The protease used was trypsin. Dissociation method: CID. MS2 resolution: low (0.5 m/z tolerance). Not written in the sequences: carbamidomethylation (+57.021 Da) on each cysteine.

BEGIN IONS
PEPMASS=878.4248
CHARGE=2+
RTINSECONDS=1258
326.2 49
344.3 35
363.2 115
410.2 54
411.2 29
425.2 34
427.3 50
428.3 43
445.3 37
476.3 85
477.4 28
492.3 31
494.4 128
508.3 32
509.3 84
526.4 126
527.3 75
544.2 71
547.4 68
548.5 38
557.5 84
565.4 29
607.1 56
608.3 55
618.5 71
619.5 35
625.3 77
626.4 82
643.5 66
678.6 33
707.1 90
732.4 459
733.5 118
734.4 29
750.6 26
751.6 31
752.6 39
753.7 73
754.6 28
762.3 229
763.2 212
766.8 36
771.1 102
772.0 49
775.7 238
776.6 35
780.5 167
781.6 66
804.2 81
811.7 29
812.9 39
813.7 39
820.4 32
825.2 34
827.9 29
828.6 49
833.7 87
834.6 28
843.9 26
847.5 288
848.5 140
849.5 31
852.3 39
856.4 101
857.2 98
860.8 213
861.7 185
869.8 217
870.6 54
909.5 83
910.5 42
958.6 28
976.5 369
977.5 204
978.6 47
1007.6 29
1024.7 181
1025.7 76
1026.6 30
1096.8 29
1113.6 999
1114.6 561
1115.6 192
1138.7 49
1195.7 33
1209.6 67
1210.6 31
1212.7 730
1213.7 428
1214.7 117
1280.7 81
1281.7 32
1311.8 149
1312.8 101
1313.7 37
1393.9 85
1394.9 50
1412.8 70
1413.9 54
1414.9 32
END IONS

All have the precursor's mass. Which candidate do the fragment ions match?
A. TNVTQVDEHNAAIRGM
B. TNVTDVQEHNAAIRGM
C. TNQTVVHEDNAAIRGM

The peptide is TNQTVVHEDNAAIRGM (C).

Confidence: high, 99%
Matched peaks: 326.2 (b3-H2O), 344.3 (b3), 363.2 (y3), 427.3 (b4-H2O), 445.3 (b4), 476.3 (y4), 477.4 (y4+i), 526.4 (b5-H2O), 547.4 (y5), 557.5 (y10(2+)), 618.5 (y6), 619.5 (y6+i), 625.3 (b6-H2O), 626.4 (b6-NH3), 643.5 (b6), 707.1 (y13(2+)), 732.4 (y7), 733.5 (y7+i), 752.6 (a7), 771.1 (y14(2+)), 775.7 (b14(2+)), 780.5 (b7), 781.6 (b7+i), 804.2 (b15(2+)), 847.5 (y8), 848.5 (y8+i), 869.8 (prec-H2O(2+)), 909.5 (b8), 910.5 (b8+i), 958.6 (y9-H2O), 976.5 (y9), 977.5 (y9+i), 1007.6 (b9-NH3), 1024.7 (b9), 1025.7 (b9+i), 1113.6 (y10), 1114.6 (y10+i), 1138.7 (b10), 1195.7 (y11-NH3), 1209.6 (b11), 1210.6 (b11+i), 1212.7 (y11), 1213.7 (y11+i), 1280.7 (b12), 1281.7 (b12+i), 1311.8 (y12), 1312.8 (y12+i), 1393.9 (b13), 1412.8 (y13), 1413.9 (y13+i)